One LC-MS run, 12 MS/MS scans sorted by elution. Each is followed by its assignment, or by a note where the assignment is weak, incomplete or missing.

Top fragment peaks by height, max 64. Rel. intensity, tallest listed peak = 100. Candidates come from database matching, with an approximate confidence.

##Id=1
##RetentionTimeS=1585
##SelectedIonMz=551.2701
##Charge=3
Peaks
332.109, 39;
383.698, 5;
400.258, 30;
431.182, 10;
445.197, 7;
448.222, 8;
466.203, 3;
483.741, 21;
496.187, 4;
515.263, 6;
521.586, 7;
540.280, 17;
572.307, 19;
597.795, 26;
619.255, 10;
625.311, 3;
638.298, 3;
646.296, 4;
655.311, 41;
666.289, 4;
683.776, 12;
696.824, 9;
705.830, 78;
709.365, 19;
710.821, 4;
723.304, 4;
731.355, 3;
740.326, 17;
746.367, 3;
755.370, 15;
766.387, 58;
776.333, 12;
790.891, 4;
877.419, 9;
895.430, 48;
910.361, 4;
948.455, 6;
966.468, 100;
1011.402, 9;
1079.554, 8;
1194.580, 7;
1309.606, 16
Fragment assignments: 400.258 = y(4)+, 572.307 = y(6)+, 709.365 = y(7)+, 766.387 = y(8)+, 383.698 = y(8)++, 895.430 = y(9)+, 448.222 = y(9)++, 966.468 = y(10)+, 483.741 = y(10)++, 1079.554 = y(11)+, 540.280 = y(11)++, 1194.580 = y(12)+, 597.795 = y(12)++, 1309.606 = y(13)+, 655.311 = y(13)++, 705.830 = y(14)++, 755.370 = y(15)++, 790.891 = y(16)++, 877.419 = y(9)-H2O+, 948.455 = y(10)-H2O+, 646.296 = y(13)-H2O++, 696.824 = y(14)-H2O++, 746.367 = y(15)-H2O++, 332.109 = int TDD, 431.182 = int VTDD, 445.197 = int TDDI
Best hit: AAVTDDIAEGHGDVGPK [very high, 99%]
PTMs: none; Calculated monoisotopic mass: 1650.7849 Da; Precursor error: +2.1 ppm; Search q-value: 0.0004

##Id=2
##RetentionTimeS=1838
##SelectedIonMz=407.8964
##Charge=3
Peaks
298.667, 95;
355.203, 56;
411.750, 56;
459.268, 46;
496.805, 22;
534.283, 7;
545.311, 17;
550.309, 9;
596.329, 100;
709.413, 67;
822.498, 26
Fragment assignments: 596.329 = y(5)+, 298.667 = y(5)++, 709.413 = y(6)+, 355.203 = y(6)++
Best hit: ALNDVLQVHGR [low, 60%]; or something unlisted [low, 40%]

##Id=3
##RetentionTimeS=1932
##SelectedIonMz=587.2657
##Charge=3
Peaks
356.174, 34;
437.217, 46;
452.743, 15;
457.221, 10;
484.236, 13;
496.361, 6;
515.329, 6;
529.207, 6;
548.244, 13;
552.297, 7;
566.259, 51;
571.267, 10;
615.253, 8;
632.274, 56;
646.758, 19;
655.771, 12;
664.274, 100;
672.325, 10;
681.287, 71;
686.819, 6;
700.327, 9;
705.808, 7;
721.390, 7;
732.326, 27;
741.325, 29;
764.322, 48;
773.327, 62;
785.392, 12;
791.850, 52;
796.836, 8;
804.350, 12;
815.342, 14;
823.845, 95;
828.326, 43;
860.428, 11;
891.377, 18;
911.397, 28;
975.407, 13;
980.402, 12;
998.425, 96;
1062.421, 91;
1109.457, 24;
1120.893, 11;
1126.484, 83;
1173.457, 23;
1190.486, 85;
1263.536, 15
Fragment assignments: 437.217 = y(3)+, 566.259 = y(4)+, 681.287 = y(5)+, 828.326 = y(6)+, 975.407 = y(7)+, 1062.421 = y(8)+, 1190.486 = y(9)+, 664.274 = y(10)++, 773.327 = y(12)++, 823.845 = y(13)++, 785.392 = b(7)+, 548.244 = y(4)-H2O+, 911.397 = y(7)-CH4SO+, 998.425 = y(8)-CH4SO+, 1126.484 = y(9)-CH4SO+, 1173.457 = y(9)-NH3+, 1263.536 = y(10)-CH4SO+, 632.274 = y(10)-CH4SO++, 655.771 = y(10)-NH3++, 741.325 = y(12)-CH4SO++, 764.322 = y(12)-H2O++, 791.850 = y(13)-CH4SO++, 815.342 = y(13)-NH3++, 552.297 = b(5)-H2O+, 356.174 = int AFH, 457.221 = int TAFH
Best hit: LTAFHQSFM[+15.9949]DEFRD [very high, 99%]
PTMs: oxidation on M9; Calculated monoisotopic mass: 1758.7672 Da; Precursor error: +4.6 ppm; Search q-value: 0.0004

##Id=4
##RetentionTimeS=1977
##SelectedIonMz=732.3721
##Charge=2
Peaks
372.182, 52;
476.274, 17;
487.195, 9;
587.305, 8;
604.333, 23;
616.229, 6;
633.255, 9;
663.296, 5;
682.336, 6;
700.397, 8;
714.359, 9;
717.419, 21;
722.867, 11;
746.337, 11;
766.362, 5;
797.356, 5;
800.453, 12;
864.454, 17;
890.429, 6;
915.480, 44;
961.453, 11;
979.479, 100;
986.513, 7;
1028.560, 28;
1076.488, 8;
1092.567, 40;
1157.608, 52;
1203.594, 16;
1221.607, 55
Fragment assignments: 476.274 = y(4)+, 604.333 = y(5)+, 717.419 = y(6)+, 864.454 = y(7)+, 979.479 = y(8)+, 1092.567 = y(9)+, 1221.607 = y(10)+, 372.182 = b(3)+, 587.305 = y(5)-NH3+, 700.397 = y(6)-NH3+, 800.453 = y(7)-CH4SO+, 915.480 = y(8)-CH4SO+, 1157.608 = y(10)-CH4SO+, 1203.594 = y(10)-H2O+
Best hit: LEEIDM[+15.9949]LQEVTK [very high, 99%]
PTMs: oxidation on M6; Calculated monoisotopic mass: 1462.7225 Da; Precursor error: +4.9 ppm; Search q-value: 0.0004; From protein: NADH dehydrogenase [ubiquinone] flavoprotein 1, mitochondrial (At5g08530, Q9FNN5)

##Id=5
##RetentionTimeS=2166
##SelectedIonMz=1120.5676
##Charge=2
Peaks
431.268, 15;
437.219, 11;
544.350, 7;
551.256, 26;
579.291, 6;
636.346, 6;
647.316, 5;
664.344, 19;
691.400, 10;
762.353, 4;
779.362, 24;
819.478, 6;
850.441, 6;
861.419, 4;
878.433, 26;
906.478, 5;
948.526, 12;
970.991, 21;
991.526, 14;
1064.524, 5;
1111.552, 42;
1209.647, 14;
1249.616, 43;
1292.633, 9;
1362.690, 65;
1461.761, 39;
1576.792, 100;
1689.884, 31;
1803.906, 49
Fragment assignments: none
Best hit: unknown

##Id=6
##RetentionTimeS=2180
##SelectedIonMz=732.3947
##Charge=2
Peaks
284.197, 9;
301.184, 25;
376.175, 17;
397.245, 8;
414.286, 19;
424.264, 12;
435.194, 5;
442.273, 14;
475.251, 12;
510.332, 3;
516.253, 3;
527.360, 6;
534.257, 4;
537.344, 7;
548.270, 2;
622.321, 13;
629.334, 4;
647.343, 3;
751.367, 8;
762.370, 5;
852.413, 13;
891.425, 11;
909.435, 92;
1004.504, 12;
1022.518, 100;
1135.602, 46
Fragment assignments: 475.251 = y(4)+, 622.321 = y(5)+, 751.367 = y(6)+, 852.413 = y(7)+, 909.435 = y(8)+, 1022.518 = y(9)+, 1135.602 = y(10)+, 442.273 = b(5)+, 891.425 = y(8)-H2O+, 1004.504 = y(9)-H2O+, 537.344 = b(6)-H2O+, 284.197 = int GLI
Best hit: GTGLILGTEFVDNK [very high, 99%]
PTMs: none; Calculated monoisotopic mass: 1462.7668 Da; Precursor error: +5.5 ppm; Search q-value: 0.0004

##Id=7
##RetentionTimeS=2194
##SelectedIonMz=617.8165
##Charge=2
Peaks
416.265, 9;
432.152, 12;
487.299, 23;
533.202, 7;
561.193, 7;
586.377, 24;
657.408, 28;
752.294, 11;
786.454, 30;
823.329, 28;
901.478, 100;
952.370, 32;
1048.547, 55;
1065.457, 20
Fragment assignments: 416.265 = y(4)+, 487.299 = y(5)+, 586.377 = y(6)+, 657.408 = y(7)+, 786.454 = y(8)+, 901.478 = y(9)+, 1048.547 = y(10)+
Best hit: WFDEAVAAGLR [very high, 99%]
PTMs: none; Calculated monoisotopic mass: 1233.6142 Da; Precursor error: +3.4 ppm; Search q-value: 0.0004

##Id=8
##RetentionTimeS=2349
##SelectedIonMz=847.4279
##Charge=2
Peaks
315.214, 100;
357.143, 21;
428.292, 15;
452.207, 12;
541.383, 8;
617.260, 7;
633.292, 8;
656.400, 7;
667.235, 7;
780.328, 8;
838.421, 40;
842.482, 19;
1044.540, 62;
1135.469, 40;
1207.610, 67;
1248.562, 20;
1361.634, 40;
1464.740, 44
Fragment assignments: 428.292 = y(4)+, 656.400 = y(6)+, 842.482 = y(7)+, 1044.540 = y(9)+, 1207.610 = y(10)+, 1464.740 = y(13)+, 357.143 = b(4)-NH3+, 633.292 = b(6)-NH3+, 1135.469 = b(10)-H2O+, 1248.562 = b(11)-H2O+, 1361.634 = b(12)-H2O+, 838.421 = precursor-H2O++
Best hit: QTGSLYSDWDLLPAK [high, 90%]
PTMs: none; Calculated monoisotopic mass: 1692.8359 Da; Precursor error: +3.2 ppm; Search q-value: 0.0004

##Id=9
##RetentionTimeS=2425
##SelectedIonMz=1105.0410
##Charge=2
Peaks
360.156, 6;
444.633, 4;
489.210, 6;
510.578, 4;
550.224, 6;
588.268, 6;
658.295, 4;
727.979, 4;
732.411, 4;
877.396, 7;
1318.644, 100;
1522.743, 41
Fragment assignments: 732.411 = y(6)+, 1318.644 = y(12)+, 1522.743 = y(14)+, 588.268 = b(5)+, 360.156 = int DIM
Best hit: VDIMEVGFPGSSEEELETIK [low, 60%]; or something unlisted [low, 40%]

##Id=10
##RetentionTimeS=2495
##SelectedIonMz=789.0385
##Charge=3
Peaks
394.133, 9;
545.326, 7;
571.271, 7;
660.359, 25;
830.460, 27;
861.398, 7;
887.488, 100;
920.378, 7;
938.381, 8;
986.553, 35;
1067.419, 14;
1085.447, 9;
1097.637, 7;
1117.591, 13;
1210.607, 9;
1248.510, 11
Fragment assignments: 545.326 = y(5)+, 660.359 = y(6)+, 830.460 = y(8)+, 887.488 = y(9)+, 986.553 = y(10)+, 1117.591 = y(11)+, 938.381 = b(8)+, 1085.447 = b(9)+, 1248.510 = b(10)+, 920.378 = b(8)-H2O+
Best hit: YDDLSEQSFYMVGGIDEVVAK [high, 90%]
PTMs: none; Calculated monoisotopic mass: 2364.0831 Da; Precursor error: +4.4 ppm; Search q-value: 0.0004

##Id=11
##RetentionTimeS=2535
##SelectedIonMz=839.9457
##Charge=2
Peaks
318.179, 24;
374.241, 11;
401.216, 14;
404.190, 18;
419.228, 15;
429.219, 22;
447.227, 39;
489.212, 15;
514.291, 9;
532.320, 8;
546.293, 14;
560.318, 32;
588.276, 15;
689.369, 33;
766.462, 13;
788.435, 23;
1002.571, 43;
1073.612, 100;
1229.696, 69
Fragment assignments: 374.241 = y(3)+, 560.318 = y(4)+, 689.369 = y(5)+, 788.435 = y(6)+, 1002.571 = y(8)+, 1073.612 = y(9)+, 1229.696 = y(11)+, 489.212 = b(6)-H2O+, 588.276 = b(7)-H2O+
Best hit: SGTGFGVATLVEWVQK [high, 90%]
PTMs: none; Calculated monoisotopic mass: 1677.8726 Da; Precursor error: +2.5 ppm; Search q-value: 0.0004

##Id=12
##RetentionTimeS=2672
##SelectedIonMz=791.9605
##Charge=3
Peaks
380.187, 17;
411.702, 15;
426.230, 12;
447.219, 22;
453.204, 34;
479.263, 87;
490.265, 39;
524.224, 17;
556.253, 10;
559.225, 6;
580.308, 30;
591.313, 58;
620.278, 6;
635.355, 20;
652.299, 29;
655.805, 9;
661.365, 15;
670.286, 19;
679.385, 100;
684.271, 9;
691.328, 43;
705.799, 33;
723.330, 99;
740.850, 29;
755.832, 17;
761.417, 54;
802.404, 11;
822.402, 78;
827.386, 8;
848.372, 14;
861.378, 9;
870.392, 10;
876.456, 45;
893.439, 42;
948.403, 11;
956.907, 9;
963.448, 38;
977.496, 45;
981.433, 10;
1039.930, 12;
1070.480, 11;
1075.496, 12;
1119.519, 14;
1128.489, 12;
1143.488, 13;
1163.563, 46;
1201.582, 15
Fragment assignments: none
Best hit: none found

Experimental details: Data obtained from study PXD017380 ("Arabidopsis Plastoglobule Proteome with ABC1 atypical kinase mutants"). Taxon: Arabidopsis thaliana. Sample details: strain: Col-0; time: 2.5 weeks growth; medium: soil, 16 hour photoperiod. Peptides were produced with trypsin as the protease. Recorded on Q Exactive.